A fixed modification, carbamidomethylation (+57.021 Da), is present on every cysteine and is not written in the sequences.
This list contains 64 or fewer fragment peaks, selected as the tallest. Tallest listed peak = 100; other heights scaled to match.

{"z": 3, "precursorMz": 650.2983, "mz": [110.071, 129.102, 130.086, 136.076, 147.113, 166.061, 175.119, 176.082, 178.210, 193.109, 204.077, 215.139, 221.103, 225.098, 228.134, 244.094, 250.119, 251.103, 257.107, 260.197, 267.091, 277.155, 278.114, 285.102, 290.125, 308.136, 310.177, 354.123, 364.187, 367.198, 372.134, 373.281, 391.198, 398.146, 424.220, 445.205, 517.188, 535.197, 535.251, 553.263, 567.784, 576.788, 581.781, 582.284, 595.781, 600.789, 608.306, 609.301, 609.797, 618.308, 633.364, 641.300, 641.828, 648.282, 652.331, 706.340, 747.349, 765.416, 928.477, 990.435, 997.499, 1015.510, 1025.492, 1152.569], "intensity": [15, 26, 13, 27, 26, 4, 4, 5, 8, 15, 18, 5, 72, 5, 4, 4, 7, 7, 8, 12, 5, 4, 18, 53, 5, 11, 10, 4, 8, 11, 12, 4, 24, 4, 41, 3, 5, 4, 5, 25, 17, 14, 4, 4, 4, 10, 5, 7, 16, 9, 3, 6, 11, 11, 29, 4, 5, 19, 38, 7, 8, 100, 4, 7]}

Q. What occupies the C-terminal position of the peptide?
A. The residue is threonine (T).

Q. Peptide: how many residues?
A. 17 residues in total.

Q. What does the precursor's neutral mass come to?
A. 1947.873 Da, the result of (m/z minus 1.00728) times 3.

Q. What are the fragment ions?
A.
| m/z | ion |
|---|---|
| 110.071 | imm(H) |
| 136.076 | imm(Y) |
| 215.139 | y2-H2O |
| 221.103 | b2-CH4SO |
| 257.107 | a2 |
| 267.091 | b2-H2O |
| 285.102 | b2 |
| 308.136 | b3-CH4SO |
| 354.123 | b3-H2O |
| 372.134 | b3 |
| 517.188 | b4-H2O |
| 535.197 | b4 |
| 648.282 | b5 |
| 747.349 | b6 |
| 990.435 | b9 |

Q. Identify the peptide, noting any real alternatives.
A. M[+15.9949]HSYIVEGGY[+79.9663]KIGGQIT
How sure: strong